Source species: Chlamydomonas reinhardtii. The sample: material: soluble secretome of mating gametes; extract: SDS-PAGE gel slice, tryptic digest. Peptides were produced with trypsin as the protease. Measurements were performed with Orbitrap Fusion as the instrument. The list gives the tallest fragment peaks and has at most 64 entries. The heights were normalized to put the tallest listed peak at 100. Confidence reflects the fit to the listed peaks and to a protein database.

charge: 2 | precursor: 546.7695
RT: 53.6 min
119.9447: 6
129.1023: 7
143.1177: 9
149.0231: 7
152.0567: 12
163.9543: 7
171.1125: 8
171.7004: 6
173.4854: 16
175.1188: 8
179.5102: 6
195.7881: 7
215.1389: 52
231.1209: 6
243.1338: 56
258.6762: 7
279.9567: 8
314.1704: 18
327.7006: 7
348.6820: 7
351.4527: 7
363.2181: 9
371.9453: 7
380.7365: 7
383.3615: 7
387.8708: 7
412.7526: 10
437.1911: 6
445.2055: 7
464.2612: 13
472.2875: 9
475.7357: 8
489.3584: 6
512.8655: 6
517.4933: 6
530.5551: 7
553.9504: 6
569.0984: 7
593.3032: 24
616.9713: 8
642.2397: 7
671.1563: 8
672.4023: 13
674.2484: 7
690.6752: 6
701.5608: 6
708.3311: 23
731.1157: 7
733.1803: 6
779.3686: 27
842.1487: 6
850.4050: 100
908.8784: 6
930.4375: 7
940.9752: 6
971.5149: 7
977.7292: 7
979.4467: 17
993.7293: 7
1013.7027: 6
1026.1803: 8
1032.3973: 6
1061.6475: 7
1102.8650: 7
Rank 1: LEAADEAFAR
Certainty: 0.99
Runners-up: -
PTMs: none
Matched intensity: 46%
Cleavages seen: 7 of 9
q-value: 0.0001
Residues the ladder does not order: A7-A9
Peak annotations: 175.1188 [y1]; 215.1389 [a2]; 243.1338 [b2]; 314.1704 [b3]; 464.2612 [y4]; 593.3032 [y5]; 708.3311 [y6]; 779.3686 [y7]; 850.4050 [y8]; 979.4467 [y9]